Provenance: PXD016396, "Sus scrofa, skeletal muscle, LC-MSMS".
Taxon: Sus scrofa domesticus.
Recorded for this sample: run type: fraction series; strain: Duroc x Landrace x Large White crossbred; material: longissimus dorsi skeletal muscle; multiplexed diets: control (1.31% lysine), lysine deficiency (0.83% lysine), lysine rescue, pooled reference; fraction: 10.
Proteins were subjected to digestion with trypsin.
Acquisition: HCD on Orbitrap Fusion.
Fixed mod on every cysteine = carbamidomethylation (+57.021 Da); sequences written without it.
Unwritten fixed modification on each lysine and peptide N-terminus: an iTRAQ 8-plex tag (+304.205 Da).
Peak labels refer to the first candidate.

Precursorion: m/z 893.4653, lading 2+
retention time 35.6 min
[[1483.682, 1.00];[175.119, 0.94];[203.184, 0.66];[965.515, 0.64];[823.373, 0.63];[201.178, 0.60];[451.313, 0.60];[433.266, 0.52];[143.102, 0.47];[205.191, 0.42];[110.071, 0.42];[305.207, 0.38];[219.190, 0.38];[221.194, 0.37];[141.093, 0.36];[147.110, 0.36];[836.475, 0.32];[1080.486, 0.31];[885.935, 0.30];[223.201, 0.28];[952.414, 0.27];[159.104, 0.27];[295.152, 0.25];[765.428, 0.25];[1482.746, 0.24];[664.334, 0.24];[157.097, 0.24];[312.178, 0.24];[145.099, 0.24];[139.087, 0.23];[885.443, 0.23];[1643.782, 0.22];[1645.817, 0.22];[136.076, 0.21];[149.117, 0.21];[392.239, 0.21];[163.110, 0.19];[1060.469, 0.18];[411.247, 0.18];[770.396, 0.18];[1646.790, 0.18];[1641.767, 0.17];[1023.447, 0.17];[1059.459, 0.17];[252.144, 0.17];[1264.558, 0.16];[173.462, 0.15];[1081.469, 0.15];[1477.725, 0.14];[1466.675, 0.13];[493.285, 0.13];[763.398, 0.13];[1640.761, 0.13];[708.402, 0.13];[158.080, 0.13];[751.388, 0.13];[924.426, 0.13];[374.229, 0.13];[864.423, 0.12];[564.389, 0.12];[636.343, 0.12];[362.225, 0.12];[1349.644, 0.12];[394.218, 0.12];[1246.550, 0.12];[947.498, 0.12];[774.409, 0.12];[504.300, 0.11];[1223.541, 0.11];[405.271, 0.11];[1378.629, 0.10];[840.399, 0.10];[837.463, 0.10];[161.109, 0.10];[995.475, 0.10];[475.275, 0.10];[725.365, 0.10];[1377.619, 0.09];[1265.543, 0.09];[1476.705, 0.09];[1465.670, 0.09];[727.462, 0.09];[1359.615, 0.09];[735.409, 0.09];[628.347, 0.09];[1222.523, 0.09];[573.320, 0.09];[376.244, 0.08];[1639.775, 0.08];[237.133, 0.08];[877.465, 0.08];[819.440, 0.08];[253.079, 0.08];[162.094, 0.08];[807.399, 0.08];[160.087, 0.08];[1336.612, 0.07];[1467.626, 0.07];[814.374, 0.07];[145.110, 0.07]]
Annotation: 136.076 = Y immonium; 305.207 = tag ion; 392.239 = b(1); 451.313 = y(1); 475.275 = b(2)-H2O; 493.285 = b(2); 564.389 = y(2); 628.347 = a(3); 727.462 = y(3); 770.396 = b(4); 1059.459 = b(6); 1060.469 = b(6) isotope; 1222.523 = b(7)
Candidate sequences: {"STYNCEYIK": 0.90}
Mods: only the fixed ones
Molecular formula: C65[13C]14H124N18[15N]2O24S
Error: -3.8 ppm
Explained intensity: 12%
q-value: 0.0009